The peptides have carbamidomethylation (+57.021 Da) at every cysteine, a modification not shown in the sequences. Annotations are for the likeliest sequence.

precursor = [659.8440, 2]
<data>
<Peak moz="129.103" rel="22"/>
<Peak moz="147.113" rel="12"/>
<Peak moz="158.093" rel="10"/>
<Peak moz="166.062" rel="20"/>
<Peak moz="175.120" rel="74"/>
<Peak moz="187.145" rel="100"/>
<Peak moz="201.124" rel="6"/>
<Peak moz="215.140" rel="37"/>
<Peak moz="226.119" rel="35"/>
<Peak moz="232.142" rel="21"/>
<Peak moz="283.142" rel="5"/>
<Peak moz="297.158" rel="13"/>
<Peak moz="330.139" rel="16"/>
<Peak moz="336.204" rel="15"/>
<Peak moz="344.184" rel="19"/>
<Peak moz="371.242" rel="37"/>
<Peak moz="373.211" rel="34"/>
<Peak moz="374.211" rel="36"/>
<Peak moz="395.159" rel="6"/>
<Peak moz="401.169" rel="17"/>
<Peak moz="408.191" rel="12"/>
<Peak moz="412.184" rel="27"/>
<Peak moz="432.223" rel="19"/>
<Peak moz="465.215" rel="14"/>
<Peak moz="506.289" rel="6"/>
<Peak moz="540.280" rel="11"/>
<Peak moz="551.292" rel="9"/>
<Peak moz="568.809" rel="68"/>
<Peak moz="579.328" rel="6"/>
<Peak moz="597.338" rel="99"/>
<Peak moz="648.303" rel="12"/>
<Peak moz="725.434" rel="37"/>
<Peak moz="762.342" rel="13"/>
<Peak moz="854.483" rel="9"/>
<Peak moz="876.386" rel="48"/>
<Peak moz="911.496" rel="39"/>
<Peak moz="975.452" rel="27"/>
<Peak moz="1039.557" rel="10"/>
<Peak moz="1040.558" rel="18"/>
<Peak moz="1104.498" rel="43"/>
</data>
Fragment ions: 175.12 (y1); 371.24 (y3); 597.34 (y5); 725.43 (y6); 854.48 (y7); 911.50 (y8); 1039.56 (y9); 568.81 (y10^2+); 408.19 (b4); 465.22 (b5); 158.09 (y1-17); 579.33 (y5-18); 283.14 (internal-PQG); 297.16 (internal-APQ); 412.18 (internal-PQGE); 540.28 (internal-PQGEK)
Proposed peptide: (-18.01)-EAPQGEKPEPVR
Conf.: fair

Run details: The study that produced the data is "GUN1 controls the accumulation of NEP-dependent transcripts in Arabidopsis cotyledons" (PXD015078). The sample analysed here came from Arabidopsis thaliana. The sample: strain: Col-0; genotype: wild type; material: seedlings (cotyledons); treatment: none (no lincomycin); time: 6 days after sowing; extract: soluble protein fraction. The sample was digested using trypsin. Spectrometer: Q Exactive.